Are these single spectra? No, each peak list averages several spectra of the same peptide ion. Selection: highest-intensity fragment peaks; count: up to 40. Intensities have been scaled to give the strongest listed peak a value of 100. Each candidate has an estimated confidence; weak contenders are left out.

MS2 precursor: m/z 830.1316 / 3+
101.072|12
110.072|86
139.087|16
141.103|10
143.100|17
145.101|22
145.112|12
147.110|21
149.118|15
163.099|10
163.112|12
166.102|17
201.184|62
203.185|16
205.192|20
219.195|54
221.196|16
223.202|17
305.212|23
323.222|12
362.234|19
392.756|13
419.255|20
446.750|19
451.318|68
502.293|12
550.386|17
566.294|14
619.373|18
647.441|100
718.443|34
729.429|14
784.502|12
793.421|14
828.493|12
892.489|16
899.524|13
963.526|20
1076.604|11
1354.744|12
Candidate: [+304.2054]-NM[+15.9949]INVALNN[+0.9840]GTLQHPVK[+304.2054]
How sure: medium
Competing matches: [+304.2054]-NM[+15.9949]INVALN[+0.9840]NGTLQHPVK[+304.2054] - very low
These differ only in where the modification sits.
From protein: Small ribosomal subunit protein uS5 (rpsE, P0A7W1) | Organism: Escherichia coli
Marked peaks (top candidate): 101.072: Imm-Q | 110.072: Imm-H | 305.212: whole tag | 392.756: y4++ | 419.255: b1 | 451.318: y1 | 502.293: b2-CH4SO | 550.386: y2 | 566.294: b2 | 647.441: y3 | 729.429: b4-CH4SO | 784.502: y4 | 793.421: b4 | 828.493: b5-CH4SO | 892.489: b5 | 899.524: b6-CH4SO | 963.526: b6 | 1076.604: b7

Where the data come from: In terms of species, the sample is from Escherichia coli. Fragmentation = HCD.